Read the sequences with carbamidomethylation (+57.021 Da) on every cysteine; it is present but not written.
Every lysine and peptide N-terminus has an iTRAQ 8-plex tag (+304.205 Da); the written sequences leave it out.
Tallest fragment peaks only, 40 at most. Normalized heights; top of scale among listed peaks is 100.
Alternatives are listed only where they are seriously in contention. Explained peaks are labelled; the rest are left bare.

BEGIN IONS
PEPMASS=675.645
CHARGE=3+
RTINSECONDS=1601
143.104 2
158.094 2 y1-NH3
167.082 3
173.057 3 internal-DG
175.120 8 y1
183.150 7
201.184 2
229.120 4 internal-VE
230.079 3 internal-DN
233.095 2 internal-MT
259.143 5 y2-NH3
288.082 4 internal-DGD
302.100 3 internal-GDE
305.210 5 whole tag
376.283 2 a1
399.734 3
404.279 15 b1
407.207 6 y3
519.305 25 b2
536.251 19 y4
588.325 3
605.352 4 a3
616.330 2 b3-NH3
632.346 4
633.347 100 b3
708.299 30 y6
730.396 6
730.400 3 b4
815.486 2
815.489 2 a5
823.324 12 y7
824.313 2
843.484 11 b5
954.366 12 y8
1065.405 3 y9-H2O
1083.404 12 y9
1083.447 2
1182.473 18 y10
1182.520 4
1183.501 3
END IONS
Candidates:
  VDNPIVEMDGDEMTR	very high, 99%
Chemical formula: C76[13C]7H137N22[15N]O31S2; Monoisotopic mass: 2023.9497 Da; Intensity explained: 88%; Observed mass: 2023.913 Da; Stretches of unproven order: G10-D11, M13-T14

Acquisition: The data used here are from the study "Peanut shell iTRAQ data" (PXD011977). Sample organism: Arachis hypogaea. Recorded for this sample: run type: fraction series; material: shell; extract: high-pH reversed-phase peptide fraction; itraq channels: mixed treatment conditions. Digestion of the proteins employed trypsin. Acquired on TripleTOF 5600.